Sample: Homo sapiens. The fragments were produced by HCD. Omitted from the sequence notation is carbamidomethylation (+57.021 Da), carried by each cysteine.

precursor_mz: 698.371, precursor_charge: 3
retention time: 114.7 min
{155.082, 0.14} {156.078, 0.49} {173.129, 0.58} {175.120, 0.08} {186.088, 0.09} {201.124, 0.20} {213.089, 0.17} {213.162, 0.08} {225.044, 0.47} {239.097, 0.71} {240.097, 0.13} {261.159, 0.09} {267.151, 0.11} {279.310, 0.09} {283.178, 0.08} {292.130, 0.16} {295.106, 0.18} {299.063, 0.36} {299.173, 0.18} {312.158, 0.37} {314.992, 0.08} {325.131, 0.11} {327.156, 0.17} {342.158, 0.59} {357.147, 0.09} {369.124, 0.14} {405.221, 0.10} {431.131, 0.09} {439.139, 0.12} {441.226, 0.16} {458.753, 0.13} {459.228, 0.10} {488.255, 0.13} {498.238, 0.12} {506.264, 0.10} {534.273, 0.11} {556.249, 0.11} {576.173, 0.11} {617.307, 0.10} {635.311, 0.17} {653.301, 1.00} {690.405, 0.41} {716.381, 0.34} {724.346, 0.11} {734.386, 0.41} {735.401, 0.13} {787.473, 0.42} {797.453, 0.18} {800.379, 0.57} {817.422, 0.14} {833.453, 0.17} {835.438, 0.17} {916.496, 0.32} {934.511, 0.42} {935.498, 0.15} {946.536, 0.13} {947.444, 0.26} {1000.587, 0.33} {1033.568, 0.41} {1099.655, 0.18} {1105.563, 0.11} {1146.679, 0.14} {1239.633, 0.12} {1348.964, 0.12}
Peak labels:
y1+ +H	156.08
y2+ +W	342.16
y3+ +V	441.23
y4+ +D	556.25
y5+ +P	653.30
y5++	327.16
y6+ +F	800.38
y7+ +F	947.44
b2+ +TV	201.12
b7+	734.39
b8+ +T	835.44
b9+ +V	934.51
b10+ +V	1033.57
b5-H2O+	488.26
b7-H2O+	716.38
b8-H2O+	817.42
b9-H2O+	916.50
b9-H2O++	458.75
a2+	173.13
int(PD)	213.09
int(VL)	213.16
int(LF)	261.16
int(PDV)	312.16
int(FPDV)	459.23
int(PDVW)	498.24
int(PAHVE)	534.27
ID: TVPAHVETVVLFFPDVWH
Reliability: strong, 95%
Modified residues: none; Chemical formula: C102H145N23O25; Calculated monoisotopic mass: 2092.0782 Da